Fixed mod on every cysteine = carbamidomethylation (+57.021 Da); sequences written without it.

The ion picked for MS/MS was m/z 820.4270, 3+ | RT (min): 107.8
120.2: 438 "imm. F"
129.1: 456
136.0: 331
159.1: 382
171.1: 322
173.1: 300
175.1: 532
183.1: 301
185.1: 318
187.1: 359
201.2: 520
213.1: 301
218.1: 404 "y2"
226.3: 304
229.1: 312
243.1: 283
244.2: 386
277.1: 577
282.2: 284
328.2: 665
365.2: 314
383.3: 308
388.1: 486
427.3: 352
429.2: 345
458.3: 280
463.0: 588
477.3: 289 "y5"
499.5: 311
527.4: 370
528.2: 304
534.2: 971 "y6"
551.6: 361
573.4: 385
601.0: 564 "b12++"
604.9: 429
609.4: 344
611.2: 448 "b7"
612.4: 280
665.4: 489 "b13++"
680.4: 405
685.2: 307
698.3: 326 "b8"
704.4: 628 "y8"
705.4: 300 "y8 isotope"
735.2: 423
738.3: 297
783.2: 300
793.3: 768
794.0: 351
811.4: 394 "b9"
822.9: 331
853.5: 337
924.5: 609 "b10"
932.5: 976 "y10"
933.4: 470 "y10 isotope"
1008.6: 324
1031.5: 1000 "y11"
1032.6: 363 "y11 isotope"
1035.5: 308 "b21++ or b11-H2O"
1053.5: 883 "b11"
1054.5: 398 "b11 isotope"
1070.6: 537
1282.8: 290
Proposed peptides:
1. NPVATGASLLEFEVVLDVAGSGDKA (prob. 99%)
Mods: none
Precursor error: +0.0 ppm
Backbone bonds with an ion: 13 of 24
Protein match: Antibiotic biosynthesis monooxygenase (MSMEI_5928, I7GFE7)
Location: 81-105
Stretches of unproven order: N1-A7, L16-D17, V18-A19, S21-D23, K24-A25

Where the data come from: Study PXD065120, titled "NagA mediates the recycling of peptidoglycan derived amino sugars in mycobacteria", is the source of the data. Organism(s): Mycolicibacterium smegmatis. The sample: material: whole cells; medium: Middlebrook 7H9; time: mid-exponential phase (OD600 0.8); genotype: nagA deletion mutant. The digesting enzyme was trypsin. Data acquired on Orbitrap Fusion. Fragment m/z values are accurate only to about 0.5.